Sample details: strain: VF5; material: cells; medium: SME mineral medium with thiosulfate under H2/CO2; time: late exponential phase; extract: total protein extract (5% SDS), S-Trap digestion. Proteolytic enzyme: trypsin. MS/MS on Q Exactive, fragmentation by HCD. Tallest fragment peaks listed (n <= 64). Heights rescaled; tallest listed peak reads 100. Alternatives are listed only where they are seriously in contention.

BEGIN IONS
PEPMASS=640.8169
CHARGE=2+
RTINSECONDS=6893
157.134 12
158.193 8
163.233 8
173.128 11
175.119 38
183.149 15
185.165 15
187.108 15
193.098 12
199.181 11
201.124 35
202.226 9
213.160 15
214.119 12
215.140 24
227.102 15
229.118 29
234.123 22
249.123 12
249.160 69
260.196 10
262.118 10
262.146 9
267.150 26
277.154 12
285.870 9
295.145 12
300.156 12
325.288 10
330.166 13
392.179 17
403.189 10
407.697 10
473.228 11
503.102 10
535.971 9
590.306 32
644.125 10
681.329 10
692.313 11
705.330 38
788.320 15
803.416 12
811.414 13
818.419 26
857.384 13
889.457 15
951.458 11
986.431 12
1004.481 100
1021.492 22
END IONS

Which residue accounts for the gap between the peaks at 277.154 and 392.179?
A difference of 115.025 is observed; it matches aspartate (D), residue mass 115.027.

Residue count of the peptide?
A total of 10 residues.

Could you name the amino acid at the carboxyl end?
That is arginine (R).

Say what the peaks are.
  175.12 y1+
  590.31 y4+
  705.33 y5+
  818.42 y6+
  889.46 y7+
  1004.48 y8+
  277.15 b2+
  392.18 b3+
  249.16 a2+
  300.16 int. LDA

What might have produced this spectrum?
YLDALDWQTR
Reliability: high

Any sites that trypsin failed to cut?
None present.